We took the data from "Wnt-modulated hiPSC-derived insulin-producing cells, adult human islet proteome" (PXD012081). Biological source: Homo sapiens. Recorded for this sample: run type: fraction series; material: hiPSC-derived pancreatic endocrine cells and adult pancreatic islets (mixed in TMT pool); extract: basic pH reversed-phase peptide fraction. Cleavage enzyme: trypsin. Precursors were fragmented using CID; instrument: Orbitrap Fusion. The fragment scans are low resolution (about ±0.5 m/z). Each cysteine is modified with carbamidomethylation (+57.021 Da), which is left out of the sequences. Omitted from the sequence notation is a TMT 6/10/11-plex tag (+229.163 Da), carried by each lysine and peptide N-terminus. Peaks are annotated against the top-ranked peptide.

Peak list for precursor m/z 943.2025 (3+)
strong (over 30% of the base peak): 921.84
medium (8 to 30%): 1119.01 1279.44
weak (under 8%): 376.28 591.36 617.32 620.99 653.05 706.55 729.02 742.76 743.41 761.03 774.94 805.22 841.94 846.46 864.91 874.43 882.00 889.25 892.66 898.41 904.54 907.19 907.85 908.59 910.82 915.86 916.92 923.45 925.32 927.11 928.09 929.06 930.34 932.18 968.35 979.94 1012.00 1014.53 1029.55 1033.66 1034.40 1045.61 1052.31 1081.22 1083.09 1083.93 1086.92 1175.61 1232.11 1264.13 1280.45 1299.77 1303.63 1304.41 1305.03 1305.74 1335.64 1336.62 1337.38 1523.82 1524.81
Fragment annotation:
| m/z | ion |
|---|---|
| 376.28 | y1 +K |
| 591.36 | y3 +SQ |
| 968.35 | y6 +YVD |
| 1279.44 | y9 +PTI |
| 1523.82 | y11 +PF |
| 1175.61 | b7 |
| 774.94 | b10++ +EPF |
| 930.34 | b13++ +PTI |
| 1012.00 | b14++ +Y |
| 1119.01 | b16++ +VD |
| 921.84 | b13-H2O++ or b13-NH3++ |
| 1280.45 | y9 iso1 |
| 1524.81 | y11 iso1 |
Rank 1: ALM[Oxidation]TVGKEPFPTIYVDSQK
Chance of being right: 0.99
PTMs: oxidation on M3
Error: +1.7 ppm
Share of listed intensity explained: 51%
Bonds covered: 7 of 18
Taxon: Homo sapiens
Observed mass: 2826.586 Da
Order not shown by the fragments: A1-K7, P9-F10, P11-I13, V15-D16, S17-Q18